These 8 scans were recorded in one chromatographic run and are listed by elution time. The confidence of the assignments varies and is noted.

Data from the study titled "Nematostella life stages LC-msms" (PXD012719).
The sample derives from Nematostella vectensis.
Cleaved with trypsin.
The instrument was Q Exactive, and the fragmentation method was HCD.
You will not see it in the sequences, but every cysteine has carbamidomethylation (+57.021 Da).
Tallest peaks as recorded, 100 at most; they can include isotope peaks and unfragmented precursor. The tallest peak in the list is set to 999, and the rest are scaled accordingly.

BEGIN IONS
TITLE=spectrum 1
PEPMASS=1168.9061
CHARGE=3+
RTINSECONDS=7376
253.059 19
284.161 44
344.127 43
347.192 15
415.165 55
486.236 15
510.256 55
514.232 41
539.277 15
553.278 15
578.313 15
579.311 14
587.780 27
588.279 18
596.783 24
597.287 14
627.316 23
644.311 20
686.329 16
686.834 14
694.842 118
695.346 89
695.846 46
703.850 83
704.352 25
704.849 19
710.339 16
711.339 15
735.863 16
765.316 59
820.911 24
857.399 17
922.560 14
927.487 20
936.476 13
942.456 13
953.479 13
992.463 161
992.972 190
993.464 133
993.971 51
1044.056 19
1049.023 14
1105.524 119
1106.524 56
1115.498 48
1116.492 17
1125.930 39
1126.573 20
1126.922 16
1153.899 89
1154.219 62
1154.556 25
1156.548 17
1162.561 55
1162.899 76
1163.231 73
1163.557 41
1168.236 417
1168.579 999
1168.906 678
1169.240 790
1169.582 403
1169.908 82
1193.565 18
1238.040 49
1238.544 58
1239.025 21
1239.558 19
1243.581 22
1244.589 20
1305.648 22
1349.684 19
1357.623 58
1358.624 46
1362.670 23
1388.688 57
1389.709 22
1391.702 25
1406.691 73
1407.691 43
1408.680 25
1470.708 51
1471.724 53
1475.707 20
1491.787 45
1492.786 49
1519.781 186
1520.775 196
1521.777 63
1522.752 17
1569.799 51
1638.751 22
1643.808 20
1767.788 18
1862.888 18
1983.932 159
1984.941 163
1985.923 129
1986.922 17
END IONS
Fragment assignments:
ion	m/z
parent³⁺ 13C	1168.579
parent³⁺ 13C3	1169.240
parent³⁺ 13C2	1168.906
parent³⁺	1168.236
b13 13C	1520.775
y17²⁺ 13C	992.972
b13	1519.781
y17 13C	1984.941
y17²⁺	992.463
y17	1983.932
b9	1105.524
b12-H2O²⁺	694.842
b12-H2O²⁺ 13C	695.346
b12²⁺	703.850
parent-NH3³⁺ 13C	1162.899
b12	1406.691
parent-NH3³⁺ 13C2	1163.231
b13 13C2	1521.777
b6	765.316
y11	1357.623
b12-H2O	1388.688
b9 13C	1106.524
internal PMDA	415.165
y4	510.256
parent-NH3³⁺	1162.561
y12	1470.708
y13	1569.799
a13 13C	1492.786
y9	1115.498
b12-H2O²⁺ 13C2	695.846
y11 13C	1358.624
a13	1491.787
b12 13C	1407.691
internal PMD	344.127
parent-NH3³⁺ 13C3	1163.557
internal PMDAV	514.232
b10-H2O²⁺	587.780
b12²⁺ 13C	704.352
y14²⁺	820.911
b10²⁺	596.783
internal PMDAVL	627.316
b11	1305.648
y10	1243.581
b11-H2O²⁺	644.311
y10 13C	1244.589
y26-H2O²⁺	1475.707
b12²⁺ 13C2	704.849
b16	1862.888
b10-H2O²⁺ 13C	588.279
y7	857.399
y9 13C	1116.492
y12²⁺	735.863
y6	710.339
b9²⁺	553.278
y3	347.192
y6 13C	711.339
b10²⁺ 13C	597.287
y18²⁺	1049.023
Possible identities: {"YTNRDDNLLSLTIPMDAVLNKEEFAEYEAK via the M+2 peak": 0.99}
Calculated mass: 3501.6974 Da | Intensity explained: 77% | Precursor neutral mass: 3503.696 Da (M+2 peak)

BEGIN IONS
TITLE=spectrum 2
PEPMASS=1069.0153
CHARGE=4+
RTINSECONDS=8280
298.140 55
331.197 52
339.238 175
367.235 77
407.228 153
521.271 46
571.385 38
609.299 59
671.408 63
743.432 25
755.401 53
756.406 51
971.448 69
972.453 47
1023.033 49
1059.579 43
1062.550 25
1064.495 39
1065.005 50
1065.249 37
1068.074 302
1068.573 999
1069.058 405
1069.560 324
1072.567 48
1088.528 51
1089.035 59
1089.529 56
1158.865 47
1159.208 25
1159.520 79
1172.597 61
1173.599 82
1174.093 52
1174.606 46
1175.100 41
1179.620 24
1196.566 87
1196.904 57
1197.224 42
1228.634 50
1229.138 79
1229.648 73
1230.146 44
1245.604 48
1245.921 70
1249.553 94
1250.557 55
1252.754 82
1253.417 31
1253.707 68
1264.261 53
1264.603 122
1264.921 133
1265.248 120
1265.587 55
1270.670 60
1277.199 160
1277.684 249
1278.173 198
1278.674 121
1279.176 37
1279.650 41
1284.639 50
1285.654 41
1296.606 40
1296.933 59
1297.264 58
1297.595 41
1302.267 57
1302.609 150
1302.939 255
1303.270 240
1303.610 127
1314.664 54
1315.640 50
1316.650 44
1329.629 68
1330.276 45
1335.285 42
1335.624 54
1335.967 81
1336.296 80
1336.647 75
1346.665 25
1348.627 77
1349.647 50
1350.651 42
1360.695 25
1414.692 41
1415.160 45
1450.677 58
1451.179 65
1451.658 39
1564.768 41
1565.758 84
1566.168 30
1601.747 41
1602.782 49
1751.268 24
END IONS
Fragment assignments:
ion	m/z
y34³⁺ 13C2	1302.939
y34³⁺ 13C3	1303.270
a4	339.238
y3	407.228
y34³⁺ 13C	1302.609
y33³⁺ 13C	1264.603
y10	1249.553
y20²⁺	1173.599
y35³⁺ 13C2	1335.967
y35³⁺ 13C3	1336.296
y11	1348.627
b4	367.235
y8	971.448
y18²⁺ 13C	1089.035
y34³⁺	1302.267
y18²⁺ 13C2	1089.529
y10 13C	1250.557
y35³⁺ 13C	1335.624
y33³⁺	1264.261
y20²⁺ 13C	1174.093
y18²⁺	1088.528
y8 13C	972.453
b6-NH3	521.271
y35³⁺	1335.285
Possible identities: {"GPLVNGFLCLATEAHDDDGLPHTLEHLVFMGSEQYPYK via the M+2 peak": 0.75, "GPLVN[Deamidated]GFLCLATEAHDDDGLPHTLEHLVFMGSEQYPYK via the M+1 peak": 0.10}
Either deamidation, or the instrument picked a heavier isotope.
Precursor neutral mass: 4272.032 Da (M+2 peak)

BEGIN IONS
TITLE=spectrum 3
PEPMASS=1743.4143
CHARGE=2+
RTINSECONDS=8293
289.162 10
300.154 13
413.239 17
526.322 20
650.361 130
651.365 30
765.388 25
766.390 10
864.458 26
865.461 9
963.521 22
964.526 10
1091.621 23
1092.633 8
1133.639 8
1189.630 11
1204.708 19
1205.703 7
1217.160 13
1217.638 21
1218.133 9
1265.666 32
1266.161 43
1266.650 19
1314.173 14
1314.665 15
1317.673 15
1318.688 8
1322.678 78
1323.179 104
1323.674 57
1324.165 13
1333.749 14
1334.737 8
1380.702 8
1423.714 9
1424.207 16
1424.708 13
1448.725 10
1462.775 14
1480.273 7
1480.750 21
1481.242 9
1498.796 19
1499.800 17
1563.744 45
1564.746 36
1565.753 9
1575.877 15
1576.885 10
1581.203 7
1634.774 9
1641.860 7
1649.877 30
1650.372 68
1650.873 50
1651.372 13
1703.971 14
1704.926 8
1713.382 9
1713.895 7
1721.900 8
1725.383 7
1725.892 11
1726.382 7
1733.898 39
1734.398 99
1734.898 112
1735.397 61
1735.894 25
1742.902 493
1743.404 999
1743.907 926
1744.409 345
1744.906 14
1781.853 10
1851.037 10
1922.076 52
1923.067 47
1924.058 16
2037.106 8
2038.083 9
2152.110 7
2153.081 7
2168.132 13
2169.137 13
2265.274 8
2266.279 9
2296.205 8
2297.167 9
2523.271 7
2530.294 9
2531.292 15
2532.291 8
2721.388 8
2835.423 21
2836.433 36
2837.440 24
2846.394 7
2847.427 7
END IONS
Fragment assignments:
ion	m/z
parent²⁺ 13C	1743.404
parent²⁺ 13C2	1743.907
parent²⁺	1742.902
parent²⁺ 13C3	1744.409
y6	650.361
parent-NH3²⁺ 13C	1734.898
y23²⁺ 13C	1323.179
parent-NH3²⁺	1734.398
y23²⁺	1322.678
y29²⁺ 13C	1650.372
parent-NH3²⁺ 13C2	1735.397
y23²⁺ 13C2	1323.674
y17	1922.076
y29²⁺ 13C2	1650.873
y17 13C	1923.067
b14	1563.744
y22²⁺ 13C	1266.161
parent-H2O²⁺	1733.898
b14 13C	1564.746
b25 13C	2836.433
y22²⁺	1265.666
y6 13C	651.365
y29²⁺	1649.877
y8	864.458
y7	765.388
parent-NH3²⁺ 13C3	1735.894
b25 13C2	2837.440
y10	1091.621
y9	963.521
b25	2835.423
b5	526.322
y11	1204.708
b4	413.239
y17 13C2	1924.058
y25²⁺ 13C	1424.207
b12	1317.673
y23-NH3²⁺ 13C	1314.665
y14	1575.877
y22 13C	2531.292
y12	1333.749
y15	1703.971
y23-NH3²⁺	1314.173
y13	1462.775
b3	300.154
y29²⁺ 13C3	1651.372
y19	2168.132
y23²⁺ 13C3	1324.165
y25²⁺ 13C2	1424.708
y19 13C	2169.137
b11	1189.630
y16	1851.037
b13	1448.725
b16	1781.853
y3	289.162
y7 13C	766.390
y9 13C	964.526
y14 13C	1576.885
y8 13C	865.461
y25²⁺	1423.714
y22	2530.294
b14 13C2	1565.753
b15	1634.774
y20	2296.205
y10 13C	1092.633
y18	2037.106
y22 13C2	2532.291
y26²⁺	1480.273
y25	2846.394
y11 13C	1205.703
Possible identities: {"ADLLIISDNPHQMDAFKLEEIKVVDTFLGGR via the M+1 peak": 0.99}
Calculated mass: 3483.8072 Da | Intensity explained: 94% | Precursor neutral mass: 3484.814 Da (M+1 peak)

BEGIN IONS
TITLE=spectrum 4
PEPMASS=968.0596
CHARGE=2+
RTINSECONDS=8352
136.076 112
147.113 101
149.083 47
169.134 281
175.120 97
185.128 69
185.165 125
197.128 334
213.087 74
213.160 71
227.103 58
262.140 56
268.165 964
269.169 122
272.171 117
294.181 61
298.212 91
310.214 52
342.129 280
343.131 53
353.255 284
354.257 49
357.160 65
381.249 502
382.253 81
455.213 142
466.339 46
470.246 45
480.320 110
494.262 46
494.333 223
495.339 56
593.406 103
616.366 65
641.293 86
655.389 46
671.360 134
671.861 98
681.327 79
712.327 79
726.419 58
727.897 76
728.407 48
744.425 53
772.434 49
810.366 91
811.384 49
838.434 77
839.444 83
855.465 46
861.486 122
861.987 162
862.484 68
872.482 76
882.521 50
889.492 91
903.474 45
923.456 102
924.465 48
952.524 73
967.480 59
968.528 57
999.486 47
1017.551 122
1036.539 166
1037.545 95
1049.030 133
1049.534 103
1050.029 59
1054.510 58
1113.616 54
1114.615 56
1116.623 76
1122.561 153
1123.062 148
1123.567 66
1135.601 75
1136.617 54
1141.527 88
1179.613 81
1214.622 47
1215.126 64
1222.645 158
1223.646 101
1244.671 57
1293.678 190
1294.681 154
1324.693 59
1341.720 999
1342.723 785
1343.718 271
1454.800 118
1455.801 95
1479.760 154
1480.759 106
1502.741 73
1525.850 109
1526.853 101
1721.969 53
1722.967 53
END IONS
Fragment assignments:
ion	m/z
y11	1341.720
internal PVA	268.165
y11 13C	1342.723
internal PVAL	381.249
y11 13C2	1343.718
y15²⁺ 13C	861.987
y11²⁺	671.360
a2	185.165
internal PVA 13C	269.169
y15²⁺	861.486
y12	1454.800
b5	480.320
y13	1525.850
b6	593.406
y13 13C	1526.853
y1	147.113
y11²⁺ 13C	671.861
y12 13C	1455.801
internal PVAL 13C	382.253
y12²⁺	727.897
y7	872.482
b2	213.160
y15²⁺ 13C2	862.484
y5	616.366
internal PMQ	357.160
y11-NH3	1324.693
y6-H2O	726.419
y10	1244.671
y2	262.140
y9 13C	1114.615
y9	1113.616
y15	1721.969
y6	744.425
y15 13C	1722.967
b3	310.214
y7-NH3	855.465
internal LPMQ	470.246
Possible identities: {"LVPVALPMQIQQLLQDK via the M+1 peak": 0.99}
Calculated mass: 1933.1071 Da | Intensity explained: 49% | Precursor neutral mass: 1934.105 Da (M+1 peak)

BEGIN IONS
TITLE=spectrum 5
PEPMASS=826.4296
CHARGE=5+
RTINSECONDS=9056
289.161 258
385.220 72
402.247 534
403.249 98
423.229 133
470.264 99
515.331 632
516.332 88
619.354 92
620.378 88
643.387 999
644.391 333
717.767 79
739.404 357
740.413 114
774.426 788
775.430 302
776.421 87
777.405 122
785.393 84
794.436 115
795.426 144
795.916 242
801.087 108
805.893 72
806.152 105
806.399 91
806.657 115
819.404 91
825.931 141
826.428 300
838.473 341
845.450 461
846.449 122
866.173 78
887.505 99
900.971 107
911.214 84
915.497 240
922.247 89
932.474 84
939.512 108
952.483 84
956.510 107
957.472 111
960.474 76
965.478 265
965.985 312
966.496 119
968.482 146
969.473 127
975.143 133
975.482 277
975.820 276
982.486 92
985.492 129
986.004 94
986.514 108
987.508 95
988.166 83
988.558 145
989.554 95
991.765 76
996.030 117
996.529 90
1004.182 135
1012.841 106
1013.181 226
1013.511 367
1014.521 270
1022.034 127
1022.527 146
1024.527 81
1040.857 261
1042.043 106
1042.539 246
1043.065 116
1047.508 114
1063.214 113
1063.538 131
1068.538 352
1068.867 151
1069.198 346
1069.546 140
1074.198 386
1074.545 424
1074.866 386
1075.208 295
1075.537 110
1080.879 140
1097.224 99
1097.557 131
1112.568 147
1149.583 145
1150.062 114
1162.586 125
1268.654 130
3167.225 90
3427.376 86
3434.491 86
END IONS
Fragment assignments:
ion	m/z
y5	643.387
y6	774.426
y4	515.331
y3	402.247
b27³⁺ 13C2	1013.511
b7	739.404
b8	838.473
y5 13C	644.391
b18²⁺ 13C	965.985
y6 13C	775.430
b26³⁺ 13C	975.482
b26³⁺ 13C2	975.820
b18²⁺	965.478
y2	289.161
y17²⁺ 13C	1042.539
b27³⁺ 13C	1013.181
b19²⁺ 13C	1022.527
y8	988.558
b15²⁺	795.426
b26³⁺	975.143
y21²⁺	1268.654
y16²⁺	985.492
b19²⁺	1022.034
b18²⁺ 13C2	966.496
b7 13C	740.413
b9	939.512
b17²⁺	900.971
b27³⁺	1012.841
y17²⁺	1042.043
b9²⁺	470.264
y7	887.505
y3 13C	403.249
y8 13C	989.554
y4 13C	516.332
b3	385.220
Possible identities: {"IDRPSGIVTFSSNKSPNEILNEWSHNLTTLMQLLNR via the M+3 peak": 0.98}
Calculated mass: 4124.1113 Da | Intensity explained: 47% | Precursor neutral mass: 4127.112 Da (M+3 peak)

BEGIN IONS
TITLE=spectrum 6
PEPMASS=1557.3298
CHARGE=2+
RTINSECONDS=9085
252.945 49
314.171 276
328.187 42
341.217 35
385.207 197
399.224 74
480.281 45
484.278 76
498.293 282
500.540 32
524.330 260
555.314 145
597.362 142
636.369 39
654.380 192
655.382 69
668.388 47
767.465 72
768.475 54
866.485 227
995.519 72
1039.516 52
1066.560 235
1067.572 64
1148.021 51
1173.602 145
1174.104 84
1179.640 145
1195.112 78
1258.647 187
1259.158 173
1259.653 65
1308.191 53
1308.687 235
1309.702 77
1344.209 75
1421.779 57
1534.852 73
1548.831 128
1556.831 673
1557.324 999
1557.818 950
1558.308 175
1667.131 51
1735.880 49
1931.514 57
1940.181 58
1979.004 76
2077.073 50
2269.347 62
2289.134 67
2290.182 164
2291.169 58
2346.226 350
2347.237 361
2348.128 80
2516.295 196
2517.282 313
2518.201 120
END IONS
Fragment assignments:
ion	m/z
parent²⁺ 13C	1557.324
parent²⁺ 13C2	1557.818
parent²⁺	1556.831
y22 13C	2347.237
y22	2346.226
y24 13C	2517.282
b5	498.293
b3	314.171
y4	524.330
y10	1066.560
y12	1308.687
y8	866.485
y24	2516.295
b7	654.380
y24²⁺	1258.647
parent²⁺ 13C3	1558.308
y24²⁺ 13C	1259.158
y22²⁺	1173.602
y11	1179.640
b6	597.362
y22²⁺ 13C	1174.104
y12 13C	1309.702
internal DVIA	399.224
y14	1534.852
y9	995.519
b8	767.465
b7 13C	655.382
y21	2289.134
y24²⁺ 13C2	1259.653
y10 13C	1067.572
y13	1421.779
b8 13C	768.475
y25²⁺	1308.191
y19	2077.073
b5-H2O	480.281
internal DVI	328.187
b7-H2O	636.369
internal IAVG	341.217
Possible identities: {"VDVIAVGIGPDVNEAELLEIAEGGLDHVIR via the M+1 peak": 0.95}
Calculated mass: 3111.6452 Da | Intensity explained: 82% | Precursor neutral mass: 3112.645 Da (M+1 peak)

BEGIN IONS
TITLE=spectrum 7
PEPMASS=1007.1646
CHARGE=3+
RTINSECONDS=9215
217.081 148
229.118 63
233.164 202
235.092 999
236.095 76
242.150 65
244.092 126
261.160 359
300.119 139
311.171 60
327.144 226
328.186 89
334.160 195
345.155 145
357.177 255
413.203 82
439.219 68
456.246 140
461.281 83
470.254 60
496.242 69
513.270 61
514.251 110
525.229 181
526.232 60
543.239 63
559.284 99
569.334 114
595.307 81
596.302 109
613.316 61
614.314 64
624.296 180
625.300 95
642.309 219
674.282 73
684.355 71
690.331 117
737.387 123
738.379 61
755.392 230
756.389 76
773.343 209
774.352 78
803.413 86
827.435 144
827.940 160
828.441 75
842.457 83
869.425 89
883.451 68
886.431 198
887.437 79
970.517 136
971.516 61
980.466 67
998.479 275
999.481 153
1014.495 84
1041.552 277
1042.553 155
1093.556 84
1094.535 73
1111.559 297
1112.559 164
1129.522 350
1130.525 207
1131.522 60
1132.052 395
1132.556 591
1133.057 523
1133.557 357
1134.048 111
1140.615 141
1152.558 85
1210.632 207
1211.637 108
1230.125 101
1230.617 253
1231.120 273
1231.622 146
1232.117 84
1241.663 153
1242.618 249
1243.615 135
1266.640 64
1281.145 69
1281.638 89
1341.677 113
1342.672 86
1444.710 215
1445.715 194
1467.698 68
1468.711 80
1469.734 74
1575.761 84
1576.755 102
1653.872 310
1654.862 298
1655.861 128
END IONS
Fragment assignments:
ion	m/z
y22²⁺ 13C	1132.556
y22²⁺ 13C2	1133.057
y22²⁺	1132.052
y22²⁺ 13C3	1133.557
y24²⁺ 13C2	1231.120
y24²⁺ 13C	1230.617
b7	755.392
b3-H2O	327.144
y24²⁺ 13C3	1231.622
b3	345.155
b7-H2O	737.387
y12-NH3²⁺	690.331
y24²⁺	1230.125
b5	559.284
y10	1152.558
y4	461.281
y13 13C	1468.711
b7 13C	756.389
y13	1467.698
Possible identities: {"ASWITPVPGGVGPMTVAMLMMNTVDSAKR via the M+2 peak": 0.90}
Calculated mass: 3016.5007 Da | Intensity explained: 26% | Precursor neutral mass: 3018.472 Da (M+2 peak)

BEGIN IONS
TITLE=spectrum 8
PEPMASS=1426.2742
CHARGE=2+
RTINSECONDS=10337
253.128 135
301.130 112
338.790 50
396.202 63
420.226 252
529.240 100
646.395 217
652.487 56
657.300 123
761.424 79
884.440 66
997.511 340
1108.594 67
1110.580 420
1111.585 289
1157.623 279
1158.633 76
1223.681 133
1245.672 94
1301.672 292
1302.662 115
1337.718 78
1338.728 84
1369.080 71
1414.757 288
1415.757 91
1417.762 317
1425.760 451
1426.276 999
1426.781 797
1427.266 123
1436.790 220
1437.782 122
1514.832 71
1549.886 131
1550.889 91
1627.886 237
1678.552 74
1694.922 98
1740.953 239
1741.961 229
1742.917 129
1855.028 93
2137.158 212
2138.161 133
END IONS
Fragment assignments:
ion	m/z
b9	1110.580
b8	997.511
y12	1301.672
b9 13C	1111.585
y13	1414.757
y10	1157.623
y3	420.226
y16	1740.953
y15	1627.886
y16 13C	1741.961
b12	1436.790
y5	646.395
b10	1223.681
b13	1549.886
b5	657.300
b12 13C	1437.782
b2	301.130
b4	529.240
y13 13C	1415.757
b13 13C	1550.889
b11 13C	1338.728
y6	761.424
b11	1337.718
y10 13C	1158.633
b3-H2O	396.202
Possible identities: {"HYLDQLNLILNVLGSPIADDLLCIK via the M+1 peak": 0.99}
Calculated mass: 2849.5361 Da | Intensity explained: 53% | Precursor neutral mass: 2850.534 Da (M+1 peak)